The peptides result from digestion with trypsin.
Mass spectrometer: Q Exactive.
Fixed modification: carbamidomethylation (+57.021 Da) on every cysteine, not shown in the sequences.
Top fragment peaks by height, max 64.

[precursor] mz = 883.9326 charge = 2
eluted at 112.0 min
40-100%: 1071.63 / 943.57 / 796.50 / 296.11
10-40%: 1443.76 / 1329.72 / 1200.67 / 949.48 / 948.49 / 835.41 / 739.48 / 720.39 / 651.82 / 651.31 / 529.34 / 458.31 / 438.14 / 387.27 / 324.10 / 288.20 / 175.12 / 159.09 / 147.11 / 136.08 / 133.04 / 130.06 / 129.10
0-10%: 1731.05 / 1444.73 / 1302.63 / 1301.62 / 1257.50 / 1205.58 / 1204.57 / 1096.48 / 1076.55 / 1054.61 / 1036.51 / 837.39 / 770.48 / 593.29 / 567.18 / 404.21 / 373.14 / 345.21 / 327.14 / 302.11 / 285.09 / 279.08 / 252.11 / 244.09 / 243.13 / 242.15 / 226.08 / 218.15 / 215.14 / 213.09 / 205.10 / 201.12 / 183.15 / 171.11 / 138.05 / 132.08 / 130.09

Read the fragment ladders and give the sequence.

Neutral mass 1765.851 Da (precursor m/z 883.9326, 2+).

With water plus a proton (19.018) as the starting point, the y ladder from the C-terminus reads:
y1 175.12: +156.10 = R
y2 288.20: +113.08 = L/I
y3 387.27: +99.07 = V
y4 458.31: +71.04 = A
y5 529.34: +71.03 = A
y7 739.48: +210.14 = a gap that may be L/I + P (this step gives no order)
y8 796.50: +57.02 = G
y9 943.57: +147.07 = F
y10 1071.63: +128.06 = Q
y11 1200.67: +129.04 = E
y12 1329.72: +129.05 = E
y13 1443.76: +114.04 = N
The whole peptide (MH+) lies 323.10 above the last y ion, matching a gap that may be C(+57.02) + Y (this step gives no order)

b ions in order from the N-terminus, measured from a proton (1.007):
b2 324.10: +323.09 = a gap that may be C(+57.02) + Y (this step gives no order)
b3 438.14: +114.04 = N
b4 567.18: +129.04 = E

Putting the steps together: [323.09 Da]NEEQFG[210.14 Da]AAVLR. This is not a full sequence. L = Leu or Ile.

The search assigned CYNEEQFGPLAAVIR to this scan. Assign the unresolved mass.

323.09 = C(cam)Y (calculated 323.094)
210.14 = PL (calculated 210.137)
The whole peptide comes to 1765.846 Da, against 1765.851 measured.

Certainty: 0.99
What each peak is:
175.12 → y1
288.20 → y2
387.27 → y3
458.31 → y4
529.34 → y5
739.48 → y7
796.50 → y8
943.57 → y9
1071.63 → y10
1200.67 → y11
1329.72 → y12
1443.76 → y13
324.10 → b2
438.14 → b3
567.18 → b4
1054.61 → y10-NH3
133.04 → a1
296.11 → a2
171.11 → int(AV)
205.10 → int(FG)
226.08 → int(NE-H2O)
242.15 → int(AAV)
244.09 → int(NE)
373.14 → int(NEE)
136.08 → Imm-Y